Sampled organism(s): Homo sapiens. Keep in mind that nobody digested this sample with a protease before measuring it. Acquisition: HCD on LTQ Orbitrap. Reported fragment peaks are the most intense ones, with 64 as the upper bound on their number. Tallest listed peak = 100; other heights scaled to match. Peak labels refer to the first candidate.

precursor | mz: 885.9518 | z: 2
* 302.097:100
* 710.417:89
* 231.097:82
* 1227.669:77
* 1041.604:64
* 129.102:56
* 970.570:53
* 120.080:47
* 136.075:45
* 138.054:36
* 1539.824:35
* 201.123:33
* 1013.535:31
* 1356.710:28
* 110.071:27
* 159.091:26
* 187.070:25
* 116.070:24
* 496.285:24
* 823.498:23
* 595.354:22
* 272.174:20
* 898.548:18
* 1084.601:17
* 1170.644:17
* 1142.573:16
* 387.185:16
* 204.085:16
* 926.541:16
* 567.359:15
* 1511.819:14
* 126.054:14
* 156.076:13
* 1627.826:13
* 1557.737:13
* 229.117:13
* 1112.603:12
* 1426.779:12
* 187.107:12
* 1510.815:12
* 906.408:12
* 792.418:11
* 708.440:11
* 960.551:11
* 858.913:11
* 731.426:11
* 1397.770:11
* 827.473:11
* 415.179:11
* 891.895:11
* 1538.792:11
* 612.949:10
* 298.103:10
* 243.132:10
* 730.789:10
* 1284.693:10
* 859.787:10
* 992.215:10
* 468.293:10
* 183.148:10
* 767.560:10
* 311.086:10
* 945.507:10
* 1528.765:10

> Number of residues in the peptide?
Its length is 16 residues.

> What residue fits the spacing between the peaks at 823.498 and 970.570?
The two peaks differ by 147.072; this matches phenylalanine (F), residue mass 147.068.

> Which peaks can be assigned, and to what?
116.070  y1 +P
710.417  y6
823.498  y7 +L
970.570  y8 +F
1041.604  y9 +A
1170.644  y10 +E
1227.669  y11 +G
1356.710  y12 +E
187.070  b2 +AD
302.097  b3 +D
415.179  b4 +L
595.354  y5-18
387.185  a4
496.285  internal-PLRE
120.080  imm F

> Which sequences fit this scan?
ADDLEGEAFLPLREVP (confidence 0.99)

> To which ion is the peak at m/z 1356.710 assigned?
What appears at m/z 1356.710 is y12, namely the last 12 residues (EGEAFLPLREVP), charge 1+.

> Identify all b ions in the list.
b2, b3 and b4.

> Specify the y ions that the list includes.
y1, y6, y7, y8, y9, y10, y11 and y12.

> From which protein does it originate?
Protein unc-13 homolog D (UNC13D, Q70J99), residues 1011 to 1026.